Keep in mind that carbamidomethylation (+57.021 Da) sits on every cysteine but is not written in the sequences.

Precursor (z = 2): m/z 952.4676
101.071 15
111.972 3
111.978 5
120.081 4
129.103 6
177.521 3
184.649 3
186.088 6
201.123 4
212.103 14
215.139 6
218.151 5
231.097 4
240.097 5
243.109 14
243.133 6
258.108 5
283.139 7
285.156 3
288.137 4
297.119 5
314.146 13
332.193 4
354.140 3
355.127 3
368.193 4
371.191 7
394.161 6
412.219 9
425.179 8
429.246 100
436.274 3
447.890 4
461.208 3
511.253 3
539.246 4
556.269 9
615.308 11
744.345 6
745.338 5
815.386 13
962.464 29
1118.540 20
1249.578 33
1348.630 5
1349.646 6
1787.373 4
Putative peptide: LEQNAVMGVFAEGEPNAK (99%)
PTMs: none
Monoisotopic mass: 1902.9146 Da
Intensity explained: 83%
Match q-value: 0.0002
From protein: ABC transporter substrate-binding protein (TPE_1665, S5ZNJ6)
Observed mass: 1902.921 Da
Residues whose order the peaks leave open: L1-E2, N4-A5, G8-V9, G13-E14, A17-K18
Ion assignments: {"imm. Q": 101.071, "imm. F": 120.081, "y1-H2O+": 129.103, "int(NA)": 186.088, "y2-NH3+": 201.123, "int(PN)": 212.103, "a2+": 215.139, "y2+": 218.151, "int(EQ-H2O)": 240.097, "int(QN)": 243.109, "b2+": 243.133, "int(EQ)": 258.108, "int(PNA)": 283.139, "int(NAV)": 285.156, "int(VMG)": 288.137, "int(QNA)": 314.146, "y3+": 332.193, "b3+": 371.191, "y4-NH3+": 412.219, "y4+": 429.246, "b5-NH3+": 539.246, "b5+": 556.269, "y6+": 615.308, "y7+": 744.345, "y8+": 815.386, "y9+": 962.464, "y11+": 1118.540, "y12+": 1249.578, "y13+": 1348.630}

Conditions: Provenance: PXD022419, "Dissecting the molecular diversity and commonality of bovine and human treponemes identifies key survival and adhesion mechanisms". The sample: organism: Treponema pedis; material: cell pellet. Protease used: trypsin. The instrument was Q Exactive.